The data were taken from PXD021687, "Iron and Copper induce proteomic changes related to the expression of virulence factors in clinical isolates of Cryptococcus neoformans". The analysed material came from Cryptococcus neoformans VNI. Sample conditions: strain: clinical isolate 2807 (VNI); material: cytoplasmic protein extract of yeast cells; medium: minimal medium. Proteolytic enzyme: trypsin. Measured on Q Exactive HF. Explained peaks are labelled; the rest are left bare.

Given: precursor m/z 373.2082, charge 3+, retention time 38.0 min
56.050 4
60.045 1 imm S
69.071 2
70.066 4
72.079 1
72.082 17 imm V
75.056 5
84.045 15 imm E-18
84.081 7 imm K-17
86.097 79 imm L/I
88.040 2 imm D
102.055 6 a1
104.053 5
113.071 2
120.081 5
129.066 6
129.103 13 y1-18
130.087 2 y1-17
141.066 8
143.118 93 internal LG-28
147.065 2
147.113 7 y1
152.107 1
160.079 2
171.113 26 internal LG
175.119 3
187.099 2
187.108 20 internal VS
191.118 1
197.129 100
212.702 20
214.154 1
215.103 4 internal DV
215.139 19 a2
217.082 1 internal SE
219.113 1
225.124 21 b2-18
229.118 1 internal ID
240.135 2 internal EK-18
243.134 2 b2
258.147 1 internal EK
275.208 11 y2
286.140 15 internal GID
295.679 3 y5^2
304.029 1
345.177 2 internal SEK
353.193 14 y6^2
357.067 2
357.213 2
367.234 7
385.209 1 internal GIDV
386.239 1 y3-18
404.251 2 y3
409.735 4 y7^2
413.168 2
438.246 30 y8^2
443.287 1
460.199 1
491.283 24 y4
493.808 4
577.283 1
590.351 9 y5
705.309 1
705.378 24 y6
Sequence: ELGIDVSEKK, probability 99%
Modifications: none
Matched intensity: 71%
Bonds covered: 8 of 9
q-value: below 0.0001
From protein: dTDP-4-dehydrorhamnose reductase (CNAG_03725, J9VII7)
Position in protein: 281-290
Organism: Cryptococcus neoformans
Neutral mass: 1116.603 Da
Order taken from the database: E1-L2